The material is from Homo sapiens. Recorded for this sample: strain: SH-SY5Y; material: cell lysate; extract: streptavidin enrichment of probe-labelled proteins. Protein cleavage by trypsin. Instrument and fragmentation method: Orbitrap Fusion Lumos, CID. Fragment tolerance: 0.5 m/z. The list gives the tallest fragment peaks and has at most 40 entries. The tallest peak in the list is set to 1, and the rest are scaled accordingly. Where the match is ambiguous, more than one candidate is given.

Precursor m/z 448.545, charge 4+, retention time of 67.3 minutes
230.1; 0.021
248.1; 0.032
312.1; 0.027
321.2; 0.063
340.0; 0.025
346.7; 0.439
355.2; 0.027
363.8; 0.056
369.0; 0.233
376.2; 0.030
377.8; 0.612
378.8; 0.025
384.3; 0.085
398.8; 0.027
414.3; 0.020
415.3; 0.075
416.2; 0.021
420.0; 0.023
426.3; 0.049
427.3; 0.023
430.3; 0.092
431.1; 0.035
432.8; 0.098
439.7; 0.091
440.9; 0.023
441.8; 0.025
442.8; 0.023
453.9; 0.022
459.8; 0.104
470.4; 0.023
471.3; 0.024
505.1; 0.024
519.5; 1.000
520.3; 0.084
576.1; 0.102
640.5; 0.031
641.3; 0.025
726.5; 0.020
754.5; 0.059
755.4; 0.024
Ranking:
  K[TMT6plex]GPELPLVPVK[TMT6plex]R - strong
Mods: a TMT 6/10/11-plex tag on K1 and a TMT 6/10/11-plex tag on K11 | Elemental formula: C78[13C]8H149N19[15N]2O19 | Matched intensity: 68% | Bond coverage: 5 of 11 | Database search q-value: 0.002 | Residues the ladder does not order: K1-G2, L7-R12
Peak identities: 346.7 -> y7³⁺, 377.8 -> b5²⁺, 384.3 -> y8³⁺, 415.3 -> b2, 416.2 -> b2 iso1, 426.3 -> b6²⁺, 459.8 -> y10³⁺, 519.5 -> y7²⁺, 576.1 -> y8²⁺, 640.5 -> y9²⁺, 754.5 -> b5, 755.4 -> b5 iso1